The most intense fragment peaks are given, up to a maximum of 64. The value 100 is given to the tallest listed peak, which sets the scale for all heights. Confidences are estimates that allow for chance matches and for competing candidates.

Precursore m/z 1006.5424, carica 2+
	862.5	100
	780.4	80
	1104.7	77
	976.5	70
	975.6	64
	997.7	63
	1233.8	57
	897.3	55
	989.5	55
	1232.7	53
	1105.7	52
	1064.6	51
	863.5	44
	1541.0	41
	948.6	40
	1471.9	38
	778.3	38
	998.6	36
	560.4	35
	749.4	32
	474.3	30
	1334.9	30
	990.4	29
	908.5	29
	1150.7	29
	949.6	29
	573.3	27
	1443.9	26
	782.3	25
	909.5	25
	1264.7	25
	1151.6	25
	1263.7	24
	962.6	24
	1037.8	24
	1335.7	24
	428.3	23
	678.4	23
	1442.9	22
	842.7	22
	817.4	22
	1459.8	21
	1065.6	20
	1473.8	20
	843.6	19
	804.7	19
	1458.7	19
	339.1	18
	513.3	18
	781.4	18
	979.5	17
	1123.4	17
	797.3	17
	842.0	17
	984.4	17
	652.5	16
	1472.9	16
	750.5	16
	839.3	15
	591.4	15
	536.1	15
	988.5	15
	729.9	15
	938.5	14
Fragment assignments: 513.3 is a6, 678.4 is b7, 749.4 is b8, 750.5 is b8 M+1, 780.4 is y7, 781.4 is y7 M+1, 862.5 is b9, 863.5 is b9 M+1, 908.5 is y8, 975.6 is b10, 997.7 is precursor-H2O^2, 1104.7 is b11, 1105.7 is b11 M+1, 1150.7 is y10, 1151.6 is y10 M+1, 1232.7 is b12, 1263.7 is y11, 1334.9 is y12, 1335.7 is y12 M+1, 1442.9 is b14, 1471.9 is y13, 1472.9 is y13 M+1
Candidate peptides: {"LAEAGVHALIEKPLAYDTT": "confident"}
Modifications: none; Elemental formula: C91H146N22O29; Calculated monoisotopic mass: 2011.0626 Da; Cleavages seen: 8 of 18

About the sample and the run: Origin (species): Cutibacterium granulosum DSM 20700. The sample was digested using trypsin. Spectra were recorded on Orbitrap Fusion Lumos using CID fragmentation. Fragment tolerance: 0.5 m/z.